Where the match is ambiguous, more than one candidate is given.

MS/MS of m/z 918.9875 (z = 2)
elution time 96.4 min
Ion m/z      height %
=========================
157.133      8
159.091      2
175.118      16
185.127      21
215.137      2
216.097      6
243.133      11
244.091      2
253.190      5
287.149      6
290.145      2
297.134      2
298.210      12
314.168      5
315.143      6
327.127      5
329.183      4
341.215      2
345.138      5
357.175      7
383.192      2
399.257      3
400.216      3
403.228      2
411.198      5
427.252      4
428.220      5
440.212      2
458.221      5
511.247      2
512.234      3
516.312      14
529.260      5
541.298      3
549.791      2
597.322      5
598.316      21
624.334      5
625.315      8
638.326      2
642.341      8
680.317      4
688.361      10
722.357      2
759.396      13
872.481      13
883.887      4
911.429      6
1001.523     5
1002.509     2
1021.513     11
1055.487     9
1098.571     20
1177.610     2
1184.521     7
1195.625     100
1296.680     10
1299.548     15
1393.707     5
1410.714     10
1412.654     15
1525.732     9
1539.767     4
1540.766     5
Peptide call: no peptide assigned
Measured neutral mass: 1835.960 Da

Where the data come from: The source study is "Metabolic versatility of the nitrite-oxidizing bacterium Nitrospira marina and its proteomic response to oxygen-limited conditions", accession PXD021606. The sample analysed here came from Nitrospira marina Nb-295. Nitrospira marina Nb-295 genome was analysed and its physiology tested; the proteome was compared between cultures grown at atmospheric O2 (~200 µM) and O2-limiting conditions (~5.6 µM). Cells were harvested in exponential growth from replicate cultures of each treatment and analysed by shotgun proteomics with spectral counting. Sample details: strain: Nb-295; material: cells. Cleaved with trypsin. The instrument in this experiment was Q Exactive.